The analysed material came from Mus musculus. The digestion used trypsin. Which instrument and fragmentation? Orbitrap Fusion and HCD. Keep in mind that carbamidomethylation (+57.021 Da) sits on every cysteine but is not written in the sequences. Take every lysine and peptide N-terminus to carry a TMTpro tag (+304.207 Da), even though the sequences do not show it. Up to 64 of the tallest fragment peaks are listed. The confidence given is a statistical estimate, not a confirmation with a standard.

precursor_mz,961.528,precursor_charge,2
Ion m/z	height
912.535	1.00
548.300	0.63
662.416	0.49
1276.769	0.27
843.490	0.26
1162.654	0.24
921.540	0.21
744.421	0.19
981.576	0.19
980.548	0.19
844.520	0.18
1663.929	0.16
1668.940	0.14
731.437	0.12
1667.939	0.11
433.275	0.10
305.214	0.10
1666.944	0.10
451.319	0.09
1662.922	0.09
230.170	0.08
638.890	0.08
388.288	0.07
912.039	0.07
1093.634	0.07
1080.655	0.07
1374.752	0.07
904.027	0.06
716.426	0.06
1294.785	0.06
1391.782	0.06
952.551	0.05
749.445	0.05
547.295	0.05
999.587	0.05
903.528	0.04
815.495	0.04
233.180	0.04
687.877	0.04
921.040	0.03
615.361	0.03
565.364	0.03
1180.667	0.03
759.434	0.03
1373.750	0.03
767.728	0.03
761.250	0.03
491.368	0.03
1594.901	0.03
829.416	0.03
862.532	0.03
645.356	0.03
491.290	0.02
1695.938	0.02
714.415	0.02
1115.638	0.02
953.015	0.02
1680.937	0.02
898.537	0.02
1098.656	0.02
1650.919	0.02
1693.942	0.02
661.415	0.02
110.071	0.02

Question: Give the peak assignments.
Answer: [(110.071, "H immonium"), (305.214, "cleaved tag"), (433.275, "b1"), (451.319, "y1"), (491.290, "y6-H3PO4 2+"), (548.300, "b2"), (565.364, "y2"), (638.890, "y9-H3PO4 2+"), (645.356, "b3"), (662.416, "y3"), (687.877, "y9 2+"), (716.426, "a4"), (731.437, "y4-H3PO4"), (744.421, "b4"), (815.495, "a5"), (829.416, "y4"), (843.490, "b5"), (844.520, "y5-H3PO4"), (912.535, "p-H3PO4 2+"), (952.551, "a6"), (953.015, "p-NH3 2+"), (980.548, "b6"), (981.576, "y6-H3PO4"), (1080.655, "y7-H3PO4"), (1093.634, "b7"), (1162.654, "b8-H3PO4"), (1276.769, "y9-H3PO4"), (1373.750, "b10-H3PO4"), (1374.752, "y9")]

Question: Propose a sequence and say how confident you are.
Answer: QDPVVHLS[Phospho]PNK (confidence 0.99)

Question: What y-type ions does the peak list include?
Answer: y1, y2, y3, y4 and y9.